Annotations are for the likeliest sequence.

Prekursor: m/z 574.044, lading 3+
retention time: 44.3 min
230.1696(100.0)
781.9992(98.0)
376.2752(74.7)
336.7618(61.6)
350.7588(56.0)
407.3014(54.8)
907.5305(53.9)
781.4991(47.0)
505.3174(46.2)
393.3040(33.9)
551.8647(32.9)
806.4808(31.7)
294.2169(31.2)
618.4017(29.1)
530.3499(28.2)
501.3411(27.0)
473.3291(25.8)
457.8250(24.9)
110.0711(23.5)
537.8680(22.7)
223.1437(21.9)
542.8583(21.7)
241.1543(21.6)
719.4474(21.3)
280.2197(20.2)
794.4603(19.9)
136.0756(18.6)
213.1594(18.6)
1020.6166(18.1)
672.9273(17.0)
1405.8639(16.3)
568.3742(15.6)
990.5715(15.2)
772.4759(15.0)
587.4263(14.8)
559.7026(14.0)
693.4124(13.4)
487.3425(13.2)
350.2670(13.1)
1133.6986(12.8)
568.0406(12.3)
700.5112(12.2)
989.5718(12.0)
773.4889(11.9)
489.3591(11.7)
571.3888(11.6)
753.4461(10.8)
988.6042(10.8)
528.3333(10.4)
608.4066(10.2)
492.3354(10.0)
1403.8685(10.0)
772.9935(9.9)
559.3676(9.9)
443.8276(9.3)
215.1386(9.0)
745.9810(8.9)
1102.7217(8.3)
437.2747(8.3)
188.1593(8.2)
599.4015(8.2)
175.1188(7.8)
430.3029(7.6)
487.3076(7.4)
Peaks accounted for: 376.2752 -> y1 | 505.3174 -> y2 | 618.4017 -> y3 | 719.4474 -> y4 | 806.4808 -> y5 | 907.5305 -> y6 | 1020.6166 -> y7 | 1133.6986 -> y8 | 587.4263 -> b1 | 294.2169 -> b1(2+) | 700.5112 -> b2 | 350.7588 -> b2(2+) | 407.3014 -> b3(2+) | 457.8250 -> b4(2+) | 501.3411 -> b5(2+) | 1102.7217 -> b6 | 551.8647 -> b6(2+) | 608.4066 -> b7(2+) | 672.9273 -> b8(2+) | 487.3076 -> y2-18 | 492.3354 -> b5-18(2+) | 542.8583 -> b6-18(2+) | 599.4015 -> b7-18(2+) | 568.0406 -> parent-18(3+) | 215.1386 -> IT internal | 230.1696 -> whole tag | 568.3742 -> parent-18(3+) iso1
Top candidate: (tmt)-K(tmt)IITSTLEK(tmt)
Confidence: confident, 99%
Alternative assignments: none
PTMs: a TMT 6/10/11-plex tag on the N-terminus, a TMT 6/10/11-plex tag on K1 and a TMT 6/10/11-plex tag on K9 | Calculated monoisotopic mass: 1719.1115 Da | Intensity explained: 51% | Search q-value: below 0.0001 | Organism: Mus musculus

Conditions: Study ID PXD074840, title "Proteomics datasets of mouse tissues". Sampled organism(s): Mus musculus. Protease: trypsin. Data were collected with HCD fragmentation on Orbitrap Exploris 240.